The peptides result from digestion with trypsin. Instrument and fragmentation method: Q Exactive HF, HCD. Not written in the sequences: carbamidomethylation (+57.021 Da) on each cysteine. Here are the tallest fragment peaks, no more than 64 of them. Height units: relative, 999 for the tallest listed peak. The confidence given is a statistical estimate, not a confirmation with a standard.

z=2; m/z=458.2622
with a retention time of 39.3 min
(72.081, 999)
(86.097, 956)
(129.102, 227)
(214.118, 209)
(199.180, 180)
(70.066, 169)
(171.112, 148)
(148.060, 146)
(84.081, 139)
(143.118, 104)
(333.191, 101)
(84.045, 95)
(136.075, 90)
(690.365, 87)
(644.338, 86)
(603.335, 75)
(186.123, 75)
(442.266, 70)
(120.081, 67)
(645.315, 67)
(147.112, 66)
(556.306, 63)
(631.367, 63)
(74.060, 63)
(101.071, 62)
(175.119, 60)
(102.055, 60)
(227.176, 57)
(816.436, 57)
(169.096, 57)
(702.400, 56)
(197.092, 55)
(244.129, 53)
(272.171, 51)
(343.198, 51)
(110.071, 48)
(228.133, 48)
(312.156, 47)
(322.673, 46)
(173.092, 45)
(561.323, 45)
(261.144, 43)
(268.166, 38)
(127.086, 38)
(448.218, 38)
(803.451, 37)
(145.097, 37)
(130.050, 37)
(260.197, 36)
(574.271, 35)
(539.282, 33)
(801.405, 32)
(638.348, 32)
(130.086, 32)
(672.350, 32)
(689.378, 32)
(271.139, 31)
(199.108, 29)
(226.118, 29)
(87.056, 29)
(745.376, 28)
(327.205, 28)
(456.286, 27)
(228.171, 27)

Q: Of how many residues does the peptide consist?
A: The peptide has 8 residues.

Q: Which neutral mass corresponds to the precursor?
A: M = (m/z − 1.00728) × 2 = 914.510 Da.

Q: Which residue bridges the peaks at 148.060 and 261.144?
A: Taking the difference yields 113.084, in agreement with leucine or isoleucine (L/I), residue mass 113.084.

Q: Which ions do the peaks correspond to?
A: 148.060: y1 +E | 261.144: y2 +L | 603.335: y5 +DKV | 702.400: y6 +V | 816.436: y7 +N | 214.118: b2 +VN | 556.306: b5 +VDK | 130.050: y1-H2O | 197.092: b2-NH3 | 539.282: b5-NH3 | 638.348: b6-NH3 | 186.123: a2 | 228.171: internal KV | 244.129: internal DK | 343.198: internal VDK | 442.266: internal VDKV | 72.081: imm V | 84.045: imm E-H2O | 84.081: imm K-NH3 | 86.097: imm L/I | 87.056: imm N | 102.055: imm E

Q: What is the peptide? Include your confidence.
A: VNVDKVLE
Confidence: almost certain

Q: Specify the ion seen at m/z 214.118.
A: m/z 214.118 is labelled b2, which refers to the first 2 residues (VN), charge 1+.

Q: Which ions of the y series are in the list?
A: y1, y2, y5, y6 and y7.

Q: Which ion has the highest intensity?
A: m/z 72.081 is due to imm V, that is, the immonium ion of valine.